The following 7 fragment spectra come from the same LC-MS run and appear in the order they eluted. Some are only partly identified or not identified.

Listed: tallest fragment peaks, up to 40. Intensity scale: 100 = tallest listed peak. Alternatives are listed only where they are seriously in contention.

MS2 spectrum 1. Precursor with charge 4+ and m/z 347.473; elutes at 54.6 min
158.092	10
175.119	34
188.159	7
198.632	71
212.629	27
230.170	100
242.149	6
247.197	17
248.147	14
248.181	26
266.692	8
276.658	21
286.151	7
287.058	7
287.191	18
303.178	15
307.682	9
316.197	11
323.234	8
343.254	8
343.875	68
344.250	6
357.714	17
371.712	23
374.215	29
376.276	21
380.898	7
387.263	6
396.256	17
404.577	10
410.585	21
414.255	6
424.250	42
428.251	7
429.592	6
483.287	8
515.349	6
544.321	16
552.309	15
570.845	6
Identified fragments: y1 +K[TMT6plex] (376.28); y2++ +R (266.69); y3++ +I (323.23); y4++ +Q (387.26); b3++ +[TMT6plex]-RNN (307.68); b4++ +Q (371.71); b5++ +I (428.25); y2-NH3 (515.35); b2-NH3 (483.29); b2-NH3++ (242.15); cleaved tag (230.17)
Possible identities:
1. [TMT6plex]-RNNQIRK[TMT6plex] (fairly confident)
Modifications: a TMT 6/10/11-plex tag on the N-terminus and a TMT 6/10/11-plex tag on K7
Calculated mass: 1385.8621 Da
Matched intensity: 27%
Taxon: Homo sapiens
Precursor neutral mass: 1385.863 Da

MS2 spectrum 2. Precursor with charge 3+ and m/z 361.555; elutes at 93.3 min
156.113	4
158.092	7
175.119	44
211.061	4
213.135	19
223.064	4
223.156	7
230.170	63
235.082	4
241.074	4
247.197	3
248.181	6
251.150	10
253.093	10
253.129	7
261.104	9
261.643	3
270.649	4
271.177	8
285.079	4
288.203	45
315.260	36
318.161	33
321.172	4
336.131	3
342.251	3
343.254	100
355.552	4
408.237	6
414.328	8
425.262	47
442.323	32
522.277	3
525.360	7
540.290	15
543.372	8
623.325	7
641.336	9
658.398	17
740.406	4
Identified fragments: y1 +R (175.12); y2 +L (288.20); y3 +H (425.26); y3++ (213.14); y4 +D (540.29); y4++ (270.65); y5 +T (641.34); y5++ (321.17); y6 +V (740.41); b1 +[TMT6plex]-L (343.25); b2 +V (442.32); b3 +T (543.37); b4 +D (658.40); y1-NH3 (158.09); y2-NH3 (271.18); y3-NH3 (408.24); y4-H2O (522.28); y4-H2O++ (261.64); y5-H2O (623.33); b3-H2O (525.36); a1 (315.26); a2 (414.33); parent-H2O+++ (355.55); int(HL-CO) (223.16); int(HL) (251.15); int(DH) (253.09); cleaved tag (230.17)
Possible identities:
1. [TMT6plex]-LVTDHLR (confident)
Modifications: a TMT 6/10/11-plex tag on the N-terminus
Calculated mass: 1081.6447 Da
Matched intensity: 85%
Taxon: Homo sapiens
Precursor neutral mass: 1081.643 Da

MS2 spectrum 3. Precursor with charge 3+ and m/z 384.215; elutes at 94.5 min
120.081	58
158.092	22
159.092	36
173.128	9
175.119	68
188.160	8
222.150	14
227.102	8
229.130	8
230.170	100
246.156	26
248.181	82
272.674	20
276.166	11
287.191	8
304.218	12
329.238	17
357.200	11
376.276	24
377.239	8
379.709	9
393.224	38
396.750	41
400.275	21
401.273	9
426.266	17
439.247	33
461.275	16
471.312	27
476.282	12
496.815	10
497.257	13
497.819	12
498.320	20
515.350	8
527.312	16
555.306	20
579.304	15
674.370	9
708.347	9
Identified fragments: y1 +R (175.12); y2 +A (246.16); y3 +F (393.22); y4 +W (579.30); y5 +E (708.35); b1 +[TMT6plex]-G (287.19); b2++ +R (222.15); b4++ +EW (379.71); y1-NH3 (158.09); y2-NH3 (229.13); b2-NH3 (426.27); b3-NH3 (555.31); Imm-F (120.08); Imm-W (159.09); cleaved tag (230.17)
Possible identities:
1. [TMT6plex]-GREWFAR (confident)
Modifications: a TMT 6/10/11-plex tag on the N-terminus
Calculated mass: 1149.6246 Da
Matched intensity: 49%
Taxon: Homo sapiens
Precursor neutral mass: 1149.623 Da

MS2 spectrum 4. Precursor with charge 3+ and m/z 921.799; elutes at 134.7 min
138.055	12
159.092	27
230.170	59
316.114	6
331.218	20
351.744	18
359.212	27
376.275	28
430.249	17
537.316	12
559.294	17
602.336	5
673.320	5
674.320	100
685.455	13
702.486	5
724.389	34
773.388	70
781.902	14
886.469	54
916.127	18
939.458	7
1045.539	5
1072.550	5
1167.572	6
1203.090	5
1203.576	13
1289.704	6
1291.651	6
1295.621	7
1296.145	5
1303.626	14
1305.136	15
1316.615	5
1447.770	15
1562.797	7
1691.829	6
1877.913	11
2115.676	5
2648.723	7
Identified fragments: y1 +K[TMT6plex] (376.28); y4 +GLR (702.49); y4++ (351.74); y7++ +NQE (537.32); y9 +SE (1289.70); y11 +SA (1447.77); y11++ (724.39); y12 +D (1562.80); y12++ (781.90); y13 +E (1691.83); y14 +W (1877.91); y14++ (939.46); y16++ +VI (1045.54); y18++ +ED (1167.57); y19++ +A (1203.09); b1 +[TMT6plex]-E (359.21); b2 +A (430.25); b3 +E (559.29); b4 +D (674.32); b5 +V (773.39); b6 +I (886.47); b7 +W (1072.55); b9 +ED (1316.62); y4-NH3 (685.46); a1 (331.22); parent-NH3+++ (916.13); int(AED) (316.11); Imm-W (159.09); cleaved tag (230.17)
Possible identities:
1. [TMT6plex]-EAEDVIWEDSASENQEGLRK[TMT6plex] (confident)
Modifications: a TMT 6/10/11-plex tag on the N-terminus and a TMT 6/10/11-plex tag on K20
Calculated mass: 2762.3765 Da
Matched intensity: 87%
Taxon: Homo sapiens
Precursor neutral mass: 2762.375 Da

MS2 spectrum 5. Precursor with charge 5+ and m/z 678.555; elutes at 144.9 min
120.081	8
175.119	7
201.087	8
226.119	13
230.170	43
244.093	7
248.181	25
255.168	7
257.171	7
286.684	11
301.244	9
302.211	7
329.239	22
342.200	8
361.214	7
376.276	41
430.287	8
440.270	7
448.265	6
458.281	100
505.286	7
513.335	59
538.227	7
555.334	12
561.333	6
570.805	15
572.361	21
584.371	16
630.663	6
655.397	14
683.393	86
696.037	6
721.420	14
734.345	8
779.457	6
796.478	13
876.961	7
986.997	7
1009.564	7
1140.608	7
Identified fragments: y1 +K[TMT6plex] (376.28); y2 +H (513.34); y2++ (257.17); y3 +A (584.37); b1 +[TMT6plex]-V (329.24); b2 +E (458.28); b3 +P (555.33); b4 +Q (683.39); b5 +L (796.48); b16++ (987.00); y7-CH4SO (1009.56); y8-CH4SO (1140.61); b2-H2O (440.27); b5-NH3 (779.46); a1 (301.24); a2 (430.29); a4 (655.40); int(AE) (201.09); int(PQ) (226.12); int(DQ) (244.09); int(LDL) (342.20); cleaved tag (230.17)
Possible identities:
1. [TMT6plex]-VEPQLAEDQPVHGDLDLVMNLM[Oxidation]DAHK[TMT6plex] (tentative)
2. [TMT6plex]-VEPQLAEDQPVHGDLDLVM[Oxidation]NLMDAHK[TMT6plex] (tentative)
Taxon: Homo sapiens
Precursor neutral mass: 3387.739 Da

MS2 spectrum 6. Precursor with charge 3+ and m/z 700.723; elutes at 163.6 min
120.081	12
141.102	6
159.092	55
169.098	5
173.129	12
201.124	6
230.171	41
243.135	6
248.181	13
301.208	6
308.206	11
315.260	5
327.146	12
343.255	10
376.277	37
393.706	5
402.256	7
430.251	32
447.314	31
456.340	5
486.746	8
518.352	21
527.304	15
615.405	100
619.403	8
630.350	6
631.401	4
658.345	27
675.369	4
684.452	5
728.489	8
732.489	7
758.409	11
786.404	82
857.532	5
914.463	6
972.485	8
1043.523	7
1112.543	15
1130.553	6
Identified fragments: y1 +K[TMT6plex] (376.28); y2 +A (447.31); y3 +A (518.35); y4 +P (615.41); y4++ (308.21); y5 +L (728.49); y6 +E (857.53); b1 +[TMT6plex]-A (301.21); b2 +E (430.25); b3 +P (527.30); b4 +M (658.35); b5 +Q (786.40); b6 +W (972.49); b7 +A (1043.52); b8 +S (1130.55); b8-H2O (1112.54); a2 (402.26); a4 (630.35); a5 (758.41); int(PA-CO) (141.10); int(PA) (169.10); int(SL-CO) (173.13); int(SL) (201.12); int(LE) (243.14); Imm-W (159.09); cleaved tag (230.17)
Possible identities:
1. [TMT6plex]-AEPMQWASLELPAAK[TMT6plex] (confident)
Modifications: a TMT 6/10/11-plex tag on the N-terminus and a TMT 6/10/11-plex tag on K15
Calculated mass: 2099.1491 Da
Matched intensity: 84%
Taxon: Homo sapiens
Precursor neutral mass: 2099.147 Da

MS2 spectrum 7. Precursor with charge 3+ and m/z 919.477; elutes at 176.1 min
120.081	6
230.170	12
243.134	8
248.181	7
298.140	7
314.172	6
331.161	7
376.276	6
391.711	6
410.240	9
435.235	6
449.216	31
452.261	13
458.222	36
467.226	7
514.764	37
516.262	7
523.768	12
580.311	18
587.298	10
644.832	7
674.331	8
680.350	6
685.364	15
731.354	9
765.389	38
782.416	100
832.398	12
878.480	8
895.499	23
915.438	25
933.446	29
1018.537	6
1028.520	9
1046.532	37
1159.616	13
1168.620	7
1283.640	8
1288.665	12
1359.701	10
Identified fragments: none
Possible identities: unassigned
Precursor neutral mass: 2755.409 Da

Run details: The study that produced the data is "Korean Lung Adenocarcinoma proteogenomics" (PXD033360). The sample was prepared from Homo sapiens. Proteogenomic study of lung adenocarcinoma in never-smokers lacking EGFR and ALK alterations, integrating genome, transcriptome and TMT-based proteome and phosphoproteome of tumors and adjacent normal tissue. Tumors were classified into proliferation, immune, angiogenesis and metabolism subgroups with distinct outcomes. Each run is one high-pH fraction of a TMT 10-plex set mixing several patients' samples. Conditions of this sample: material: lung tissue; clinical group: never-smoker lung adenocarcinoma without EGFR or ALK alteration; extract: tryptic peptides, high-pH reversed-phase fraction, global proteome; fraction: 3. Proteolysis was carried out with trypsin. Tandem mass spectra were obtained on Q Exactive by means of HCD fragmentation.